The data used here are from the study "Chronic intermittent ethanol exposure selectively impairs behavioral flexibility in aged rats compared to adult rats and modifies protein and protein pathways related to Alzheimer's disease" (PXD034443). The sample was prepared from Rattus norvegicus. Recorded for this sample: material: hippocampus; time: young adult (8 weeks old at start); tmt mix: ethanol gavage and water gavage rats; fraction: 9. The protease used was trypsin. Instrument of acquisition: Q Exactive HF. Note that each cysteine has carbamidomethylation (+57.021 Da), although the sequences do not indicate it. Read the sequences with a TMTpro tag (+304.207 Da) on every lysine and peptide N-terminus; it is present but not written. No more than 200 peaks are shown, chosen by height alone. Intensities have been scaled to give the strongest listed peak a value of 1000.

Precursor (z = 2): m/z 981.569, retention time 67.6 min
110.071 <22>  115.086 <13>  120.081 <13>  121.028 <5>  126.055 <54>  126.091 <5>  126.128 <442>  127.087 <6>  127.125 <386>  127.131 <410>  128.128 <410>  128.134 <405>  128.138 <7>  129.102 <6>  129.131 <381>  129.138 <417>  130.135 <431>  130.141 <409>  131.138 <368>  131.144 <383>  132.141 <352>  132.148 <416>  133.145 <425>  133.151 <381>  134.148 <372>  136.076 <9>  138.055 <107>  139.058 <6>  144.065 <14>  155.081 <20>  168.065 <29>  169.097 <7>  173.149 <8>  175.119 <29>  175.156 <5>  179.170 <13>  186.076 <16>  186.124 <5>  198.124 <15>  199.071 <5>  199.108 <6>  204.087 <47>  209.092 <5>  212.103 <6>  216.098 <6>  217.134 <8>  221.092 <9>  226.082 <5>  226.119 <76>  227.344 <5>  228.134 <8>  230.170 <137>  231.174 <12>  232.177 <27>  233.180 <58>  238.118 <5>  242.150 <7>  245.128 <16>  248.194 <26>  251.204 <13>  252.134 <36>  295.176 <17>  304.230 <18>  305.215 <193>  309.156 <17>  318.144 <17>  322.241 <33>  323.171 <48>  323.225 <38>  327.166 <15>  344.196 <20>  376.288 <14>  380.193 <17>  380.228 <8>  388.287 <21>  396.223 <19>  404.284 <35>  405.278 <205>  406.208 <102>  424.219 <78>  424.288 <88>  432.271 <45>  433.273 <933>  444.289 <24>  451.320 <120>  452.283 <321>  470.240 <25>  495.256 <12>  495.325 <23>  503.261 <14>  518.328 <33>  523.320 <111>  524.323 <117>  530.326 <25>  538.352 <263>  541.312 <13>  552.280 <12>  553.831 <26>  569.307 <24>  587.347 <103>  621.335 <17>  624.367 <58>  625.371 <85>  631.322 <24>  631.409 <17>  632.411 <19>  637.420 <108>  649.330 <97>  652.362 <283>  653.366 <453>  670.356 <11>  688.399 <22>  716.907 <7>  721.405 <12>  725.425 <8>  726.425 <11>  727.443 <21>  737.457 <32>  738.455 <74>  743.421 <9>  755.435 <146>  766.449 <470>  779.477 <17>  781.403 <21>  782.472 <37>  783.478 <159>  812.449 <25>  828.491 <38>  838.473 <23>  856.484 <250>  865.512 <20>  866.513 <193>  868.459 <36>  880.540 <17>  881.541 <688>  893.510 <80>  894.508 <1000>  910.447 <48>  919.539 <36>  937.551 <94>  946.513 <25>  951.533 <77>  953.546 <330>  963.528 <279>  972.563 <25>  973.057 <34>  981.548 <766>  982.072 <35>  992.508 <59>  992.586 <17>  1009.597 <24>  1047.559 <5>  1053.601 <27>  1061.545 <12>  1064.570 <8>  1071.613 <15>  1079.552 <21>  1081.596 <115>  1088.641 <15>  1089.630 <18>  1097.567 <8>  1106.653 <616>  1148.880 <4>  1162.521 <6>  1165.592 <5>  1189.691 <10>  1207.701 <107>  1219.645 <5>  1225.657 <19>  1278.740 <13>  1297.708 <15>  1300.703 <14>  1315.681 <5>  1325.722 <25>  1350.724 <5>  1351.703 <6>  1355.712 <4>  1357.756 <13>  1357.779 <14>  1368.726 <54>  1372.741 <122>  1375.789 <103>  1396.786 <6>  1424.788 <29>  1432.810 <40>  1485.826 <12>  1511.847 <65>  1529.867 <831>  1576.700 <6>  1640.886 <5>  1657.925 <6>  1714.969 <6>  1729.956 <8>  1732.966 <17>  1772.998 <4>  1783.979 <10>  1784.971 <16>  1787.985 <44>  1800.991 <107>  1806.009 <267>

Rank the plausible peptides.
1. QPGPATPQPFVSK (prob. 0.99)

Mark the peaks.
120.081 immonium F | 126.128 tag reporter | 127.087 internal PG-CO | 127.125 tag reporter | 127.131 tag reporter | 128.128 tag reporter | 128.134 tag reporter | 128.138 tag reporter | 129.131 tag reporter | 129.138 tag reporter | 130.135 tag reporter | 130.141 tag reporter | 131.138 tag reporter | 131.144 tag reporter | 132.141 tag reporter | 132.148 tag reporter | 133.145 tag reporter | 133.151 tag reporter | 134.148 tag reporter | 155.081 internal PG | 169.097 internal PA | 198.124 internal PQ-CO | 199.108 internal TP | 217.134 internal PF-CO | 226.119 internal PQ | 245.128 internal PF | 252.134 internal PGP | 305.215 intact tag | 309.156 internal TPQ-H2O | 323.171 internal PQP | 327.166 internal TPQ | 344.196 internal PFV | 405.278 a1 | 424.219 internal TPQP | 433.273 b1 | 451.320 y1 | 470.240 internal PQPF | 495.256 internal PATPQ | 530.326 b2 | 538.352 y2 | 553.831 y7²⁺ | 569.307 internal PQPFV | 587.347 b3 | 637.420 y3 | 688.399 y10²⁺ | 716.907 y11²⁺ | 727.443 a5 | 755.435 b5 | 828.491 a6 | 838.473 b6-H2O | 856.484 b6 | 881.541 y5 | 953.546 b7 | 972.563 parent-H2O²⁺ | 973.057 parent-NH3²⁺ | 1009.597 y6 | 1053.601 a8 | 1064.570 b8-NH3 | 1081.596 b8 | 1088.641 y7-H2O | 1089.630 y7-NH3 | 1106.653 y7 | 1189.691 y8-H2O | 1207.701 y8 | 1278.740 y9 | 1325.722 b10 | 1357.779 y10-H2O | 1375.789 y10 | 1396.786 a11 | 1424.788 b11 | 1432.810 y11 | 1529.867 y12

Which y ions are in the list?
y1, y2, y3, y5, y6, y7, y8, y9, y10, y11 and y12.